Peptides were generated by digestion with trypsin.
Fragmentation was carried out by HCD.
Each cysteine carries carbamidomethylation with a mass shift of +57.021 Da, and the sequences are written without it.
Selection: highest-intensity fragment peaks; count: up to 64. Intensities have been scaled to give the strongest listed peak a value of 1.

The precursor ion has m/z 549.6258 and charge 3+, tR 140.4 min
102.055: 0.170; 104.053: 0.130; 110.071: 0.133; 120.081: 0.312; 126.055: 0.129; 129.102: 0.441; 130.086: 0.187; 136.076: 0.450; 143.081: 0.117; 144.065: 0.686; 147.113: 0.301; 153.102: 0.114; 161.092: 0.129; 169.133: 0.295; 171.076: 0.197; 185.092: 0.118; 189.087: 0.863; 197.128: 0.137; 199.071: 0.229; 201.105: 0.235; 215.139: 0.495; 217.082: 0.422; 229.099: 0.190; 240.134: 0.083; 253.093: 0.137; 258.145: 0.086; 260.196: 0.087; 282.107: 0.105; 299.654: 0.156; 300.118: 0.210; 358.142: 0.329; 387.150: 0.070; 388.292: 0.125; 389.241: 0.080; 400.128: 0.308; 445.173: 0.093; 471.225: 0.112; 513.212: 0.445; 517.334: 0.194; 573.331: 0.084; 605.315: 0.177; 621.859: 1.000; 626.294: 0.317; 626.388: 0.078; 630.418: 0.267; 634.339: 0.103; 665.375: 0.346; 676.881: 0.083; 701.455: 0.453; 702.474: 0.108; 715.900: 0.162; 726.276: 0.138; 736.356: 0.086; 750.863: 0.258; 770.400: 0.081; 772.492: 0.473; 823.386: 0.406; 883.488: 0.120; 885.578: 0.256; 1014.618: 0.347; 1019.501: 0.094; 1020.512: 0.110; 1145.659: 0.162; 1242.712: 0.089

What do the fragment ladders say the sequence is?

The neutral mass calculated from the precursor m/z 549.6258 and charge 3+ is 1645.856 Da.

y ladder from the C-terminus, baseline water + proton = 19.018:
y1 147.113: +128.095 = K
y2 260.196: +113.083 = L/I
y3 388.292: +128.096 = K
y4 517.334: +129.042 = E
y5 630.418: +113.084 = L/I
y6 701.455: +71.037 = A
y7 772.492: +71.037 = A
y8 885.578: +113.086 = L/I
y9 1014.618: +129.040 = E
y10 1145.659: +131.041 = M
y11 1242.712: +97.053 = P
Going from the last y ion to the whole peptide (MH+): 404.15 = an open gap

Partial sequence: [404.15 Da]PMELAALEKLK. Mass does not tell L from I, so L stands for either.

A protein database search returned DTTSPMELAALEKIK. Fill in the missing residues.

The gap of 404.15 is DTTS, calculated 404.154.
Its calculated mass is 1645.860 Da, and the precursor gives 1645.856.

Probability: 99%
Fragment annotation:
* 102.055 = Imm-E
* 104.053 = Imm-M
* 129.102 = y1-H2O
* 130.086 = y1-NH3
* 143.081 = internal-AA
* 147.113 = y1
* 185.092 = internal-SP
* 189.087 = a2
* 199.071 = b2-H2O
* 201.105 = internal-PM-CO
* 217.082 = b2
* 229.099 = internal-PM
* 240.134 = internal-EK-H2O
* 258.145 = internal-EK
* 260.196 = y2
* 300.118 = b3-H2O
* 358.142 = internal-PME
* 387.150 = b4-H2O
* 388.292 = y3
* 445.173 = internal-SPME
* 471.225 = internal-PMEL
* 517.334 = y4
* 573.331 = y10²⁺
* 621.859 = y11²⁺
* 630.418 = y5
* 665.375 = y12²⁺
* 701.455 = y6
* 715.900 = y13²⁺
* 772.492 = y7
* 885.578 = y8
* 1014.618 = y9
* 1145.659 = y10
* 1242.712 = y11
Likely interfering peptide: DHM[+15.9949]LIPVSMSELEK, charge 3, m/z 548.94; its peaks: b2 253.093, y3 389.241, b3 400.128, b4 513.212, y5 605.315, b5 626.294, y6 736.356, y7 823.386, y9 1019.501